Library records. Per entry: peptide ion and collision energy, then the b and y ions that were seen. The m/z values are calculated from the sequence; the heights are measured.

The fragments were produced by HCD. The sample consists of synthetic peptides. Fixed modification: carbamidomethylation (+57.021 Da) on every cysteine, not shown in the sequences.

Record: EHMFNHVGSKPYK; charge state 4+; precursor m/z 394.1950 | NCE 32
Ion at 147.11, int. 76 = y1
Ion at 204.12, int. 62 = y3 2+
Ion at 267.11, int. 51 = b2
Ion at 268.17, int. 3 = y4 2+
Ion at 305.84, int. 4 = y8 3+
Ion at 310.18, int. 77 = y2
Ion at 311.68, int. 3 = y5 2+
Ion at 340.19, int. 19 = y6 2+
Ion at 389.73, int. 4 = y7 2+
Ion at 392.88, int. 3 = y10 3+
Ion at 398.15, int. 22 = b3
Ion at 398.66, int. 10 = b6 2+
Ion at 407.23, int. 100 = y3
Ion at 458.26, int. 9 = y8 2+
Ion at 515.28, int. 6 = y9 2+
Ion at 535.32, int. 5 = y4
Ion at 545.22, int. 3 = b4
Ion at 584.27, int. 3 = b10 2+
Ion at 588.81, int. 5 = y10 2+
Ion at 622.36, int. 4 = y5
Ion at 659.26, int. 11 = b5
Ion at 679.38, int. 30 = y6
Ion at 778.45, int. 6 = y7
Ion at 796.32, int. 4 = b6

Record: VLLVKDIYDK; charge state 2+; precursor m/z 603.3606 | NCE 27
Ion at 147.11, int. 20 = y1
Ion at 213.16, int. 85 = b2
Ion at 262.14, int. 16 = y2
Ion at 326.24, int. 39 = b3
Ion at 391.21, int. 3 = y6 2+
Ion at 425.20, int. 11 = y3
Ion at 425.31, int. 11 = b4
Ion at 440.74, int. 5 = y7 2+
Ion at 497.28, int. 100 = y8 2+
Ion at 538.29, int. 18 = y4
Ion at 553.83, int. 54 = y9 2+
Ion at 653.31, int. 23 = y5
Ion at 668.43, int. 11 = b6
Ion at 781.41, int. 51 = y6
Ion at 880.48, int. 58 = y7
Ion at 944.58, int. 6 = b8
Ion at 993.56, int. 84 = y8
Ion at 1059.61, int. 13 = b9
Ion at 1106.65, int. 5 = y9

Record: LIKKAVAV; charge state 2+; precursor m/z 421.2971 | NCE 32
Ion at 118.09, int. 42 = y1
Ion at 189.12, int. 48 = y2
Ion at 227.18, int. 18 = b2
Ion at 242.19, int. 7 = b4 2+
Ion at 288.19, int. 2 = y3
Ion at 308.21, int. 5 = y6 2+
Ion at 327.24, int. 2 = b6 2+
Ion at 355.27, int. 2 = b3
Ion at 359.23, int. 2 = y4
Ion at 362.76, int. 5 = b7 2+
Ion at 364.76, int. 23 = y7 2+
Ion at 483.37, int. 4 = b4
Ion at 487.32, int. 25 = y5
Ion at 554.40, int. 14 = b5
Ion at 615.42, int. 100 = y6
Ion at 653.47, int. 13 = b6
Ion at 724.51, int. 10 = b7
Ion at 728.50, int. 17 = y7

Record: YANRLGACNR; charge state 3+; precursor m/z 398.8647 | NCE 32
Ion at 175.12, int. 7 = y1
Ion at 235.11, int. 2 = b2
Ion at 289.16, int. 3 = y2
Ion at 423.72, int. 3 = y7 2+
Ion at 449.19, int. 6 = y3
Ion at 480.74, int. 38 = y8 2+
Ion at 505.25, int. 1 = b4
Ion at 516.26, int. 100 = y9 2+
Ion at 520.23, int. 4 = y4
Ion at 577.25, int. 17 = y5
Ion at 690.34, int. 11 = y6

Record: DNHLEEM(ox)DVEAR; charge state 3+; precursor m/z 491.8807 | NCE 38
Ion at 175.12, int. 39 = y1
Ion at 230.08, int. 2 = b2
Ion at 237.64, int. 1 = y4 2+
Ion at 246.16, int. 79 = y2
Ion at 367.14, int. 66 = b3
Ion at 369.66, int. 1 = b6 2+
Ion at 375.20, int. 100 = y3
Ion at 474.27, int. 45 = y4
Ion at 480.22, int. 26 = b4
Ion at 554.25, int. 6 = y9 2+
Ion at 589.29, int. 57 = y5
Ion at 609.26, int. 31 = b5
Ion at 736.33, int. 2 = y6
Ion at 738.31, int. 23 = b6
Ion at 885.34, int. 2 = b7
Ion at 1000.37, int. 4 = b8